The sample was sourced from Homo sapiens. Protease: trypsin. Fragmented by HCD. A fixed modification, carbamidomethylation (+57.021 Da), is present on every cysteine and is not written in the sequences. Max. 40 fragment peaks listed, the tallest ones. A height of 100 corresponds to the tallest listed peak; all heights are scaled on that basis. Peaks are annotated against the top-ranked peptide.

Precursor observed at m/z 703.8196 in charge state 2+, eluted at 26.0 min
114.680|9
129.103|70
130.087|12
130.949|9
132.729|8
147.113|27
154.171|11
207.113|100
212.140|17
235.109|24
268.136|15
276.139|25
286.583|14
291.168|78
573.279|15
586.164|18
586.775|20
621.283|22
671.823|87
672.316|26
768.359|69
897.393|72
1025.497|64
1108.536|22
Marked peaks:
a2: 207.113
parent-CH4SO^2+: 671.823
y3: 291.168
y8: 897.393
y1-H2O: 129.103
y7: 768.359
y9: 1025.497
y1: 147.113
internal M(+15.99)K: 276.139
b2: 235.109
y10-CH4SO: 1108.536
y6: 621.283
y10^2+: 586.775
y1-NH3: 130.087
Matches:
1. SFM(+15.99)KEFQSDGSK, probability 0.99
PTMs: oxidation on M3
Calculated monoisotopic mass: 1405.6184 Da
Precursor error: +4.5 ppm
Bond coverage: 7 of 11
Protein: THO complex subunit 2 (THOC2, Q8NI27)
Position in protein: 458-469